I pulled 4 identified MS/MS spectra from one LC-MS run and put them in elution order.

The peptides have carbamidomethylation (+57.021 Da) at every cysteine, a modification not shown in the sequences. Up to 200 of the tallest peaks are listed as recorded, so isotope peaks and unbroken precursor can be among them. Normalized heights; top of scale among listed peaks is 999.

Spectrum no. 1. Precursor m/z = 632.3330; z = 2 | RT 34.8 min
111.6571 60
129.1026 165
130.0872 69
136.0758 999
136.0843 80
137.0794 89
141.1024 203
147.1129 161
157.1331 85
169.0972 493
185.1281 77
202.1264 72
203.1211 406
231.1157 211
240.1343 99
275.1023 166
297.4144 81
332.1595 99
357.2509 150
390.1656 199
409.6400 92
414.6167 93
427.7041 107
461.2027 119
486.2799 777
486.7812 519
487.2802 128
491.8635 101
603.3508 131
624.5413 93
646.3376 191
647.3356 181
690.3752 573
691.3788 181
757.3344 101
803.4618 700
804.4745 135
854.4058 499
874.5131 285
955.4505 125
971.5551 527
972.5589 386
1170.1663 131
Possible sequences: {"[Acetyl]-SYPALSAEQKK": "firm, 99%"}
Fragment assignments: 129.1026 (y1-H2O); 130.0872 (y1-NH3); 136.0758 (Y immonium); 137.0794 (Y immonium+i); 141.1024 (PA-CO internal); 147.1129 (y1); 157.1331 (AL-CO internal); 169.0972 (PA internal); 185.1281 (AL internal); 275.1023 (b2-H2O); 332.1595 (YPA internal); 390.1656 (b3); 461.2027 (b4); 486.2799 (y9²⁺); 486.7812 (y9²⁺+i); 487.2802 (y9²⁺+2i); 603.3508 (y5); 690.3752 (y6); 691.3788 (y6+i); 803.4618 (y7); 971.5551 (y9); 972.5589 (y9+i)

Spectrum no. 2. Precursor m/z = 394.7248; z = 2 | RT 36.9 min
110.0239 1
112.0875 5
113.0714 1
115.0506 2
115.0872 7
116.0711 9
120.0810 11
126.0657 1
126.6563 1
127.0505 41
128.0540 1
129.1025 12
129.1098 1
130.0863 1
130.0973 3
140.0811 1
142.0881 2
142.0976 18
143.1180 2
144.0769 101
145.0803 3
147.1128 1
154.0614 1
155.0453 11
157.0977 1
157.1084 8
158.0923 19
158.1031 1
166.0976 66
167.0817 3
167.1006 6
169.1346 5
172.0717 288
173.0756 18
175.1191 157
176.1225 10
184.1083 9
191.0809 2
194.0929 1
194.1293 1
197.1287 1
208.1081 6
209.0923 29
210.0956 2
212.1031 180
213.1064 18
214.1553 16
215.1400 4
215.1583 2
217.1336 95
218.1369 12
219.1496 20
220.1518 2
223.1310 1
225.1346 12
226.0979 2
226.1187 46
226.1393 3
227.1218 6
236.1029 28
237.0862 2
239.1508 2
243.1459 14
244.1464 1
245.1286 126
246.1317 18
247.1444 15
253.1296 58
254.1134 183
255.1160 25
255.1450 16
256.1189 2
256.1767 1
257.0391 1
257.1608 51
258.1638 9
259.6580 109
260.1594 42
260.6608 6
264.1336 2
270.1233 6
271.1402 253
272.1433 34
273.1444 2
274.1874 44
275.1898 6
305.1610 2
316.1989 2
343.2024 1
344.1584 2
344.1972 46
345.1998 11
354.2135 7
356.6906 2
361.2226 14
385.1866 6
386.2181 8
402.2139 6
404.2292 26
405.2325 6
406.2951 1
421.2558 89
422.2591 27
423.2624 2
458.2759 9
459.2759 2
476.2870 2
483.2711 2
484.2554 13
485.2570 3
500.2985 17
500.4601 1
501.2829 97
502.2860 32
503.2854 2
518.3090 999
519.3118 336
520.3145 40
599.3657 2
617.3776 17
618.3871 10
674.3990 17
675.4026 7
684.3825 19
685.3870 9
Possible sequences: {"NGVPFVR": "firm, 99%"}
Fragment assignments: 112.0875 (R-NH3 immonium); 120.0810 (F immonium); 129.1025 (GV-CO internal); 144.0769 (a2); 145.0803 (a2+i); 154.0614 (b2-H2O); 155.0453 (b2-NH3); 157.0977 (GV internal); 157.1084 (y1-H2O); 158.0923 (y1-NH3); 169.1346 (VP-CO internal); 172.0717 (b2); 173.0756 (b2+i); 175.1191 (y1); 176.1225 (y1+i); 197.1287 (VP internal); 217.1336 (PF-CO internal); 218.1369 (PF-CO internal+i); 219.1496 (FV-CO internal); 220.1518 (FV-CO internal+i); 243.1459 (a3); 244.1464 (a3+i); 245.1286 (PF internal); 246.1317 (PF internal+i); 247.1444 (FV internal); 253.1296 (b3-H2O); 254.1134 (b3-NH3); 255.1160 (b3-NH3+i); 256.1189 (b3-NH3+2i); 256.1767 (y2-H2O); 257.1608 (y2-NH3); 258.1638 (y2-NH3+i); 259.6580 (y4²⁺); 260.1594 (y4²⁺+i); 260.6608 (y4²⁺+2i); 271.1402 (b3); 272.1433 (b3+i); 273.1444 (b3+2i); 274.1874 (y2); 275.1898 (y2+i); 344.1972 (VPF internal); 345.1998 (VPF internal+i); 404.2292 (y3-NH3); 405.2325 (y3-NH3+i); 421.2558 (y3); 422.2591 (y3+i); 423.2624 (y3+2i); 500.2985 (y4-H2O); 501.2829 (y4-NH3); 502.2860 (y4-NH3+i); 503.2854 (y4-NH3+2i); 518.3090 (y4); 519.3118 (y4+i); 520.3145 (y4+2i); 617.3776 (y5); 674.3990 (y6); 675.4026 (y6+i)

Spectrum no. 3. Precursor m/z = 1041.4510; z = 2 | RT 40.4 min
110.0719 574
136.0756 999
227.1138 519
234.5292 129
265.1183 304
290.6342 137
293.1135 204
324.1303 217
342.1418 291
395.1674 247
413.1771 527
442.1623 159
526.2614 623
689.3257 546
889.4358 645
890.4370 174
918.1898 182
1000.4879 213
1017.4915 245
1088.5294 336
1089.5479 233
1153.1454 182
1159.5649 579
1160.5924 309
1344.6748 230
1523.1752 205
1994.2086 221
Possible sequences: {"YEGSGEDGGAAAQSLYIAN[Deamidated]HA": "good, 90%"}
Fragment assignments: 110.0719 (H immonium); 136.0756 (Y immonium); 227.1138 (y2); 265.1183 (a2); 293.1135 (b2); 324.1303 (y3-H2O); 342.1418 (y3); 395.1674 (y4-H2O); 413.1771 (y4); 526.2614 (y5); 689.3257 (y6); 889.4358 (y8); 890.4370 (y8+i); 1000.4879 (y9-NH3); 1017.4915 (y9); 1088.5294 (y10); 1159.5649 (y11); 1344.6748 (y14)

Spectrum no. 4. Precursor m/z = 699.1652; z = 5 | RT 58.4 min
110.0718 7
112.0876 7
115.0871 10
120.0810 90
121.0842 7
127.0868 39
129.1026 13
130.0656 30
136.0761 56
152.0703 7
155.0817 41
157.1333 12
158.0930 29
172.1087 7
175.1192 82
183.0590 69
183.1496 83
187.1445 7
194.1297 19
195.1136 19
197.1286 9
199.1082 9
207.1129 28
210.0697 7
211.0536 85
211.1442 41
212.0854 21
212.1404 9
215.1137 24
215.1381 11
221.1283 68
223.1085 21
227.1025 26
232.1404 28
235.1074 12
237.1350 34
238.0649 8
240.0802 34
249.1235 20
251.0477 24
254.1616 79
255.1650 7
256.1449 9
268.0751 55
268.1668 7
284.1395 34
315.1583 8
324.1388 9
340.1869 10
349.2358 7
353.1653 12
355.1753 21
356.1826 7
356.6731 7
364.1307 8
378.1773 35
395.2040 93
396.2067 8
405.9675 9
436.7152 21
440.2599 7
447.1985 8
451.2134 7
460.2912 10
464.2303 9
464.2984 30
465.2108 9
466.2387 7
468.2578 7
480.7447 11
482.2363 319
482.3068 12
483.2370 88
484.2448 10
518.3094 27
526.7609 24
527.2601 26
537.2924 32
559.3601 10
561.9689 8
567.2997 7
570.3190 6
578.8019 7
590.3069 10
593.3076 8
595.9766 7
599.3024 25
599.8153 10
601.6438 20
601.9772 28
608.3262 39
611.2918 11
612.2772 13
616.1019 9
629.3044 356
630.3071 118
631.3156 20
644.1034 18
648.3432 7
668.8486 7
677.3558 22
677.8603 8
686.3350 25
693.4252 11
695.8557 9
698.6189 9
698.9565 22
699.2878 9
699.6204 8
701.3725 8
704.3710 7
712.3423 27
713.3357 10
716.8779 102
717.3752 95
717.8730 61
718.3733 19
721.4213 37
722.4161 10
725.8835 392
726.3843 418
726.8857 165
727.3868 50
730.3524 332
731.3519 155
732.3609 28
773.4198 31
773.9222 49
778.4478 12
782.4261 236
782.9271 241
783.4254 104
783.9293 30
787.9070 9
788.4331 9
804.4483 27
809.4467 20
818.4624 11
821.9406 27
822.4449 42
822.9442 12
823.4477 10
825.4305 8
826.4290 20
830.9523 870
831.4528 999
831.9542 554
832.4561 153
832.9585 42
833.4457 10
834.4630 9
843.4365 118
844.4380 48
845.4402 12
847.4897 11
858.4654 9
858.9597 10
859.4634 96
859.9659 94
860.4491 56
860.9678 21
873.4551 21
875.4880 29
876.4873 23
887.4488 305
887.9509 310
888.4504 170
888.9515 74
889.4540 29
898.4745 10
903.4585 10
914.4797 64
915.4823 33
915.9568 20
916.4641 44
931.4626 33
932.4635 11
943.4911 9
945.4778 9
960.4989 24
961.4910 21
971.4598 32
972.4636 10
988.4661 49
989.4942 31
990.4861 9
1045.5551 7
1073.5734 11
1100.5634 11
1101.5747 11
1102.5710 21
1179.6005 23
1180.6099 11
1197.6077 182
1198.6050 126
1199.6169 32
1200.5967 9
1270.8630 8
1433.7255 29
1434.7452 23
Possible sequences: {"[Acetyl]-QSEEEASINLNAINKCPLLKPWALTFSYGR": "good, 90%"}
Fragment assignments: 112.0876 (R-NH3 immonium); 120.0810 (F immonium); 121.0842 (F immonium+i); 136.0761 (Y immonium); 158.0930 (y1-NH3); 175.1192 (y1); 215.1137 (y2-NH3); 232.1404 (y2); 315.1583 (y5²⁺); 355.1753 (PWA internal); 356.6731 (y6-H2O²⁺); 378.1773 (y3-NH3); 395.2040 (y3); 396.2067 (y3+i); 464.2303 (y4-H2O); 465.2108 (y4-NH3); 468.2578 (PWAL internal); 482.2363 (y4); 483.2370 (y4+i); 484.2448 (y4+2i); 590.3069 (y10-H2O²⁺); 599.3024 (y10²⁺); 611.2918 (y5-H2O); 612.2772 (y5-NH3); 629.3044 (y5); 630.3071 (y5+i); 631.3156 (y5+2i); 712.3423 (y6-H2O); 730.3524 (y6); 731.3519 (y6+i); 732.3609 (y6+2i); 825.4305 (y7-H2O); 843.4365 (y7); 844.4380 (y7+i); 845.4402 (y7+2i); 859.4634 (y22³⁺); 914.4797 (y8); 915.4823 (y8+i); 1100.5634 (y9); 1101.5747 (y9+i); 1179.6005 (y10-H2O); 1180.6099 (y10-H2O+i); 1197.6077 (y10); 1198.6050 (y10+i); 1199.6169 (y10+2i)

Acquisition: The sample originates from Homo sapiens. The peptide ions were fragmented by HCD.